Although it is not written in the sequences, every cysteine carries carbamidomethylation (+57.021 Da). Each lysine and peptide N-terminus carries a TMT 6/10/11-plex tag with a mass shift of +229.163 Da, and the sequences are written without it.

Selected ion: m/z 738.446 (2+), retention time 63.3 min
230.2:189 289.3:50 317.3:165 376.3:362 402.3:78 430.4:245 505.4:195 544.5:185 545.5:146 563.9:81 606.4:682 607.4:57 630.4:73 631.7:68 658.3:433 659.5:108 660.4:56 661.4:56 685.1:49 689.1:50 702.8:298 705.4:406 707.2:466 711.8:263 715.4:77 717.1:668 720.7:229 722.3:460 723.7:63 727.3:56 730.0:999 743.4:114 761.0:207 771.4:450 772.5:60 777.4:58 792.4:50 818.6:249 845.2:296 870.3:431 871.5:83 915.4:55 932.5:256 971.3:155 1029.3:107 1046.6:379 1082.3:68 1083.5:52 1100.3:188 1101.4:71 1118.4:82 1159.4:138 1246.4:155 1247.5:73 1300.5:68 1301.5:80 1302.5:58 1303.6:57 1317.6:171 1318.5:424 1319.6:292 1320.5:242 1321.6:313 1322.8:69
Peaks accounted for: 376.3 [y1 +K] | 505.4 [y2 +E] | 606.4 [y3 +T] | 705.4 [y4 +V] | 818.6 [y5 +L] | 932.5 [y6 +N] | 1046.6 [y7 +N] | 317.3 [b1 +S] | 430.4 [b2 +I] | 544.5 [b3 +N] | 658.3 [b4 +N] | 771.4 [b5 +L] | 870.3 [b6 +V] | 915.4 [y6-NH3] | 289.3 [a1] | 402.3 [a2] | 630.4 [a4] | 743.4 [a5] | 607.4 [y3 M+1] | 772.5 [b5 M+1] | 871.5 [b6 M+1]
Possible peptides:
* SINNLVTEK	99%
Elemental formula: C59[13C]8H116N14[15N]2O20; Monoisotopic mass: 1474.8761 Da; Share of listed intensity explained: 39%; Backbone bonds with an ion: 8 of 8; Protein match: Isoform 2 of SWI/SNF-related matrix-associated actin-dependent regulator of chromatin subfamily A containing DEAD/H box 1 (SMARCAD1, Q9H4L7-2); Protein's organism: Homo sapiens; Precursor neutral mass: 1474.877 Da; Residues whose order the peaks leave open: none

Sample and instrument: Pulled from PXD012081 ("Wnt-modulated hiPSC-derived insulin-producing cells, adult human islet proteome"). The sample material stems from Homo sapiens. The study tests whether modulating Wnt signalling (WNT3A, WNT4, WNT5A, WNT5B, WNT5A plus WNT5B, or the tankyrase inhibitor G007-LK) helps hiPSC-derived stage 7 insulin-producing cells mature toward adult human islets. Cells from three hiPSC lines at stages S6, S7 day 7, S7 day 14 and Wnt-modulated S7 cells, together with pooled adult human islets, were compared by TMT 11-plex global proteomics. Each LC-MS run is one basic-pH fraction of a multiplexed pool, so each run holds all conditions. The protease here was trypsin. Peptides were fragmented with CID and the spectra were recorded on Orbitrap Fusion. MS2 resolution: low (0.5 m/z tolerance).